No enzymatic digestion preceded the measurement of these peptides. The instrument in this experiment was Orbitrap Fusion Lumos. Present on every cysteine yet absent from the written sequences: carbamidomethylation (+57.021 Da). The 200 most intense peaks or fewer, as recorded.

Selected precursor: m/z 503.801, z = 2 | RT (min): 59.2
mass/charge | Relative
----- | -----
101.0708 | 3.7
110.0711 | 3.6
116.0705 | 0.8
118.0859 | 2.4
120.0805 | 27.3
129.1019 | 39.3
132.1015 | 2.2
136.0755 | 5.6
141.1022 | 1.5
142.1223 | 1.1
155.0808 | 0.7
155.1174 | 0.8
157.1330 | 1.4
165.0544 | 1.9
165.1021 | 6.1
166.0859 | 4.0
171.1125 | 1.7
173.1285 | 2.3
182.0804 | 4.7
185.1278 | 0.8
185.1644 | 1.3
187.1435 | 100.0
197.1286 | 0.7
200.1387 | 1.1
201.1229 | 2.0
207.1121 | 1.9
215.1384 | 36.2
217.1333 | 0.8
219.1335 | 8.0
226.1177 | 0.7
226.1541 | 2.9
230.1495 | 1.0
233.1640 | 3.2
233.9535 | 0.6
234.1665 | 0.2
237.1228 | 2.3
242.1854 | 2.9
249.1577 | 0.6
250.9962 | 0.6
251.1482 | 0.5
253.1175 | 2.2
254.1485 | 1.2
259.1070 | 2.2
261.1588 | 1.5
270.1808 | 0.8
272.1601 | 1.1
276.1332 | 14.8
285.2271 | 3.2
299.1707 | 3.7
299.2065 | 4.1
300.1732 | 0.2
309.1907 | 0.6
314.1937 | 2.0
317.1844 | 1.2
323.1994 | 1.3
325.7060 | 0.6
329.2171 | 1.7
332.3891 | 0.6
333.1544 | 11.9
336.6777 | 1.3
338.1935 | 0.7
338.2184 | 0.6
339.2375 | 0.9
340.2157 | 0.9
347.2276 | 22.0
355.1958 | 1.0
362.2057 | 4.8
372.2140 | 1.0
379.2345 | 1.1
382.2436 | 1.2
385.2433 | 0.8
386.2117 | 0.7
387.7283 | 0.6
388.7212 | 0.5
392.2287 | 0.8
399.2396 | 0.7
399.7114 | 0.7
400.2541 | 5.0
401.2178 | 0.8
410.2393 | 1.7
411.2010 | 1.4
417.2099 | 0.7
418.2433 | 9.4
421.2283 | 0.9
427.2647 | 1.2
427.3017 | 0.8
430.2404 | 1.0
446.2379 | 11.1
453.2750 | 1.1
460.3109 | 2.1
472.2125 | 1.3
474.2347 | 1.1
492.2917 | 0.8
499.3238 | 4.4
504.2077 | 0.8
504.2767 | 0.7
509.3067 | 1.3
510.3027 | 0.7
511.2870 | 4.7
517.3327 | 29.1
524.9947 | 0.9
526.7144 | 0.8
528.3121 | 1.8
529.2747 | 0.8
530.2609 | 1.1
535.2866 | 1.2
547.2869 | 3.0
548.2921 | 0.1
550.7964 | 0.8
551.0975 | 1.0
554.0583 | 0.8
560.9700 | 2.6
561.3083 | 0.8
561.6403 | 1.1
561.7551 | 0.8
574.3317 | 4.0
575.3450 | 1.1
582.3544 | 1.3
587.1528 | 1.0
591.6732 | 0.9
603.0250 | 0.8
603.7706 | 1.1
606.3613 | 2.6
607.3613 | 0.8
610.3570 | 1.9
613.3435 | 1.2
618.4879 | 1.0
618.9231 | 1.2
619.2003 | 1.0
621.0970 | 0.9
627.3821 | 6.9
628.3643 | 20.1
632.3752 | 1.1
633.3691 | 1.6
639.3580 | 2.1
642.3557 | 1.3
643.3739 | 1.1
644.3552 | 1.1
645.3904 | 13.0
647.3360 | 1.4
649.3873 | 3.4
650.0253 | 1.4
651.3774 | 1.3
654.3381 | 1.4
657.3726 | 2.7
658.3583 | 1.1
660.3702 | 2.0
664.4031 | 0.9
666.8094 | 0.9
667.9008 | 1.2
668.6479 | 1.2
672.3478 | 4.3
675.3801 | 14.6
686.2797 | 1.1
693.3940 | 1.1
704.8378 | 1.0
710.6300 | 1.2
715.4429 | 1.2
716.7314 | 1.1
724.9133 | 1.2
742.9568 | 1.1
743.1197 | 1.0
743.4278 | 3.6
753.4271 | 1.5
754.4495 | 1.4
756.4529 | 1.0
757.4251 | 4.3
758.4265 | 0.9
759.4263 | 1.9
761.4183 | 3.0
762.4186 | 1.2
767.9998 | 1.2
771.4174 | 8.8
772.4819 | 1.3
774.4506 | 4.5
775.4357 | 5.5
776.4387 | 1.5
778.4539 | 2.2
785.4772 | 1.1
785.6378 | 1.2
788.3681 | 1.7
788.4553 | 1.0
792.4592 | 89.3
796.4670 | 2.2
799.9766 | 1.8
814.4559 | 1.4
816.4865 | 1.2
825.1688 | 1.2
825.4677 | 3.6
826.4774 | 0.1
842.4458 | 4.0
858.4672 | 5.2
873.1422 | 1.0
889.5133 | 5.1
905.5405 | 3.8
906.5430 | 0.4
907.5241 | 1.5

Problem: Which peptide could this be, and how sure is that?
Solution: TLFQGIKTV
Chance of being right: 99%

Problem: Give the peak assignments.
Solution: 187.1435 [a2], 792.4592 [y7], 215.1384 [b2], 517.3327 [y5], 120.0805 [imm. F], 347.2276 [y3], 628.3643 [y6-NH3], 276.1332 [internal-FQ], 645.3904 [y6], 333.1544 [internal-FQG], 446.2379 [internal-LFQG], 219.1335 [y2], 627.3821 [y6-H2O], 775.4357 [y7-NH3], 889.5133 [b8], 400.2541 [internal-GIKT], 362.2057 [b3], 774.4506 [y7-H2O], 499.3238 [y5-H2O], 299.2065 [internal-GIK], 905.5405 [y8], 101.0708 [imm. Q], 299.1707 [internal-QGI], 233.1640 [internal-LF-CO], 547.2869 [b5], 242.1854 [internal-IK], 118.0859 [y1], 460.3109 [y4], 201.1229 [y2-H2O], 314.1937 [y6-H2O++], 660.3702 [b6], 171.1125 [internal-GI], 329.2171 [y3-H2O], 776.4387 [y7-NH3 isotope], 261.1588 [internal-LF], 323.1994 [y6++], 642.3557 [b6-H2O], 427.2647 [internal-QGIK], 530.2609 [b5-NH3], 632.3752 [a6], 453.2750 [y8++], 230.1495 [internal-KT], 529.2747 [b5-H2O], 197.1286 [b2-H2O], 387.7283 [y7-H2O++], 906.5430 [y8 isotope], 300.1732 [internal-QGI isotope], 234.1665 [internal-LF-CO isotope], 548.2921 [b5 isotope]

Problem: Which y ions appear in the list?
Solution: y1, y2, y3, y4, y5, y6, y7 and y8.

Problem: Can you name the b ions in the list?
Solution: b2, b3, b5, b6 and b8.

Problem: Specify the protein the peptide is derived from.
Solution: Ubiquitin carboxyl-terminal hydrolase 33 (USP33, Q8TEY7, Homo sapiens), residues 252 to 260.

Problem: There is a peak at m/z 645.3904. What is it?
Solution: That peak, m/z 645.3904, is y6: the last 6 residues (QGIKTV), charge 1+.